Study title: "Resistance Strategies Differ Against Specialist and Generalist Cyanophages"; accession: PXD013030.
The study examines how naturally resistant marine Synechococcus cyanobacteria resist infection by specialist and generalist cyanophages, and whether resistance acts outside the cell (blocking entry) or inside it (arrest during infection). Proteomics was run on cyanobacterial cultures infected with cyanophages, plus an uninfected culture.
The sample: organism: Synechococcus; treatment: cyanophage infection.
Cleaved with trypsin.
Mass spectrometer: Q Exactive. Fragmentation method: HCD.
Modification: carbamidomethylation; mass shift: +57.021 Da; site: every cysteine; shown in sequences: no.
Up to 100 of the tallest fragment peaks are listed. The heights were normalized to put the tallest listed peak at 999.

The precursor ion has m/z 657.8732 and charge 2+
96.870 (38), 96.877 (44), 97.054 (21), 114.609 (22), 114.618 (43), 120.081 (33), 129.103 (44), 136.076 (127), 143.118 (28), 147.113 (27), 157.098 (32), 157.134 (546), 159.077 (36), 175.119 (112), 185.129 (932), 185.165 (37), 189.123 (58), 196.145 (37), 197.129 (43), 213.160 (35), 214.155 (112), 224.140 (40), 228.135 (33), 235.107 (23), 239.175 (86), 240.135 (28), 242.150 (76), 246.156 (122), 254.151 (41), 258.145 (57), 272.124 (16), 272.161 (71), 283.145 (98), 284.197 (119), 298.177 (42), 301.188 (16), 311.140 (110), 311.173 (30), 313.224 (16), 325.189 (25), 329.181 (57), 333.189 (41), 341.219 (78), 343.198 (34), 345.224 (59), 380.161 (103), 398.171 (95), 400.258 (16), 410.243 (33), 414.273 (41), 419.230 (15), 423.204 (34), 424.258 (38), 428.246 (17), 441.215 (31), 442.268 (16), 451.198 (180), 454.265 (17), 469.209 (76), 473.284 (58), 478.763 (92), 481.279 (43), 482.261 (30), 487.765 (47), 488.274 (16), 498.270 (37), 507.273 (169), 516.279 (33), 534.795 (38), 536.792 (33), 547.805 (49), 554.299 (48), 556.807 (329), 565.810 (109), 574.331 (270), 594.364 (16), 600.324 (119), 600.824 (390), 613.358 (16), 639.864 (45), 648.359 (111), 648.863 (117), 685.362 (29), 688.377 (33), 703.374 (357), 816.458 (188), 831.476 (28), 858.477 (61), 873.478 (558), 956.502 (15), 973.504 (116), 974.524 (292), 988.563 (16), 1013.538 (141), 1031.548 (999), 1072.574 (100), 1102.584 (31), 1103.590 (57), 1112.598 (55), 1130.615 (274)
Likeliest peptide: ALVGTGLETQVAR [confident, 99%]
Molecular formula: C56H99N17O19 | Calculated mass: 1313.7303 Da | Precursor error: +1.2 ppm | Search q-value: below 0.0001 | Observed mass: 1313.732 Da | Order not fixed by the main ion series: A1-L2
Fragment matches:
* 175.119 = y1
* 246.156 = y2
* 345.224 = y3
* 473.284 = y4
* 574.331 = y5
* 703.374 = y6
* 816.458 = y7
* 873.478 = y8
* 974.524 = y9
* 487.765 = y9++
* 1031.548 = y10
* 516.279 = y10++
* 1130.615 = y11
* 565.810 = y11++
* 185.129 = b2
* 284.197 = b3
* 341.219 = b4
* 442.268 = b5
* 685.362 = y6-H2O
* 478.763 = y9-H2O++
* 1013.538 = y10-H2O
* 507.273 = y10-H2O++
* 1112.598 = y11-H2O
* 556.807 = y11-H2O++
* 424.258 = b5-H2O
* 481.279 = b6-H2O
* 594.364 = b7-H2O
* 157.134 = a2
* 313.224 = a4
* 414.273 = a5
* 648.863 = parent-H2O++
* 129.103 = int VG-CO
* 157.098 = int VG
* 159.077 = int GT
* 185.165 = int LV-CO
* 213.160 = int LV
* 228.135 = int QV
* 240.135 = int VGT-H2O
* 254.151 = int TGL-H2O
* 258.145 = int VGT
* 272.161 = int TGL
* 311.173 = int TQV-H2O
* 329.181 = int TQV